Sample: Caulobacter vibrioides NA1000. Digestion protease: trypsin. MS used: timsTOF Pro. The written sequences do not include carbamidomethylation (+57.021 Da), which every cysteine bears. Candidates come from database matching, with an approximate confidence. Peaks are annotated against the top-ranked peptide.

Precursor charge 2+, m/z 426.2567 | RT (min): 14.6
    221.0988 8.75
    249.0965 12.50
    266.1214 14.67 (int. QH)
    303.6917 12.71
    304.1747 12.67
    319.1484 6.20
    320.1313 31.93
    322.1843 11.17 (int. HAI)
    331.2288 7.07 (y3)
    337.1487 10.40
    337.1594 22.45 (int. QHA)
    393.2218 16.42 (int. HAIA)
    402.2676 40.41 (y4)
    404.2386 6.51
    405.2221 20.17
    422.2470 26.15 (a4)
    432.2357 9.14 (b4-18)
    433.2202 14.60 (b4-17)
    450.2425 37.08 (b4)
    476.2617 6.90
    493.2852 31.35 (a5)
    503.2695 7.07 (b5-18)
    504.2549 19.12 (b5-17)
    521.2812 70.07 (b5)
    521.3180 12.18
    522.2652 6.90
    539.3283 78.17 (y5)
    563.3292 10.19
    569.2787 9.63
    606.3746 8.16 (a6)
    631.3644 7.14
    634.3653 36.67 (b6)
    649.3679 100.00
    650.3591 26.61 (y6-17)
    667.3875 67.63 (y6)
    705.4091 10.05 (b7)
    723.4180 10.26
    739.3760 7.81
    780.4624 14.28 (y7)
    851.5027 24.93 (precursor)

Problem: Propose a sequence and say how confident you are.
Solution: ALQHAIAK - very strong

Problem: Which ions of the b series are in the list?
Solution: b4, b5, b6 and b7.

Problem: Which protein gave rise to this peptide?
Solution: Ferric uptake regulation protein (fur, A0A0H3C2M1), residues 108 to 115.